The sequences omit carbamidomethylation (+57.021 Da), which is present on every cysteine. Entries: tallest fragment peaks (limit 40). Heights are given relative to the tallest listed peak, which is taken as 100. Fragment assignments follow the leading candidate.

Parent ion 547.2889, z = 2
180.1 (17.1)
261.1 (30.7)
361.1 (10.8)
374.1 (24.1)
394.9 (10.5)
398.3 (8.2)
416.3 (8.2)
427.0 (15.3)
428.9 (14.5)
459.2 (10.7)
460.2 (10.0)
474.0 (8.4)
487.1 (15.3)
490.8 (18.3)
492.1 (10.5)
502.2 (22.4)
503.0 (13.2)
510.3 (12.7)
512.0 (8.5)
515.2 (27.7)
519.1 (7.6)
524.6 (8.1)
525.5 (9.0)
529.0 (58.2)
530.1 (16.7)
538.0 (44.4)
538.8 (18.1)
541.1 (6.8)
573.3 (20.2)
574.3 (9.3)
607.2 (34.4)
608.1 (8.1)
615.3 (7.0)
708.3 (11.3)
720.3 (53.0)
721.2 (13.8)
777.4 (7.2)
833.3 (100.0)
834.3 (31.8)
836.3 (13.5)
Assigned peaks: 492.1: y3 +W(diox)VR, 607.2: y4 +D, 720.3: y5 +I, 833.3: y6 +I, 490.8: y7(2+) +M(ox), 261.1: b2 +LM(ox), 374.1: b3 +I, 487.1: b4 +I, 459.2: a4, 538.0: p-H2O(2+), 608.1: y4 M+1, 721.2: y5 M+1, 834.3: y6 M+1
Possible sequences:
  LM(ox)IIDW(diox)VR (0.85)
Modifications: oxidation on M2 and dioxidation on W6
Precursor mass error: -0.5 ppm
Share of listed intensity explained: 51%
Bond coverage: 5 of 7
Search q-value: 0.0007
Protein: Peptidase B (pepB, P58473)
Position in protein: 104-111
Species: Escherichia coli
Precursor neutral mass: 1092.563 Da
Order not fixed by the main ion series: W6-R8

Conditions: The sample material stems from Escherichia coli. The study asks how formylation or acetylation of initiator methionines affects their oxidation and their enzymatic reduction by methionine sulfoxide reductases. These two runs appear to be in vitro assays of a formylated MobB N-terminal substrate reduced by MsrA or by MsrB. Sample conditions: method: C18 nanoLC, Orbitrap Fusion Lumos, positive mode, DDA CID. Proteins were subjected to digestion with trypsin. The fragments were produced by CID. The fragment scans are low resolution (about ±0.5 m/z).